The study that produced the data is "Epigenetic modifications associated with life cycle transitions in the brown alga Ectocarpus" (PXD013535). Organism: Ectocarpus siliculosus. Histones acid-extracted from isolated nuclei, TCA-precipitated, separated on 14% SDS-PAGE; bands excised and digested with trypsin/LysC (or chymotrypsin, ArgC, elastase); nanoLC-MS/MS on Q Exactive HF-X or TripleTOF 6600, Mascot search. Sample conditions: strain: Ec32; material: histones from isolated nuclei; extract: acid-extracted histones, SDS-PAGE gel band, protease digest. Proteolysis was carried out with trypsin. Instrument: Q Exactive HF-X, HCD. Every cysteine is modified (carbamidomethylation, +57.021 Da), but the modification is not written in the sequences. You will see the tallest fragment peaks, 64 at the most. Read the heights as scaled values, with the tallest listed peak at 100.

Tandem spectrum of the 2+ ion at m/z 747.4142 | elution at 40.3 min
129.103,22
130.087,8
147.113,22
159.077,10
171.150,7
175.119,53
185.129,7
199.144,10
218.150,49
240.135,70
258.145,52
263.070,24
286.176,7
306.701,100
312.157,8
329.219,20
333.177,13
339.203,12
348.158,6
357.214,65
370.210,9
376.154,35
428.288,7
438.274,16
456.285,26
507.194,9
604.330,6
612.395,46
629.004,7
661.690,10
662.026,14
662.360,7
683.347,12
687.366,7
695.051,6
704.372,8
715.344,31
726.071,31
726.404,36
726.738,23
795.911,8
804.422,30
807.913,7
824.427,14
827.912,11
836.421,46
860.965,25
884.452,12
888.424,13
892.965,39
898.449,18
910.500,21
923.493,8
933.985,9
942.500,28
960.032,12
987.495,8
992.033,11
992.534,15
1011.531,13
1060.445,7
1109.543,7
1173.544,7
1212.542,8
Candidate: ALGQIIGHGVANSTR - 80%; TGVVVDFSTVGATLK - 5%
Different peptides fit this precursor.
Measured neutral mass: 1492.814 Da
Marked peaks (best match): 175.119: y1, 185.129: b2, 370.210: b4, 704.372: y7, 898.449: y9, 1011.531: y10
Likely also present: ASVVVIGATNRPNSM(ox)DPALRR/3 at m/z 747.40, with 159.077: b2, 258.145: b3, 357.214: b4, 456.285: b5, 612.395: y5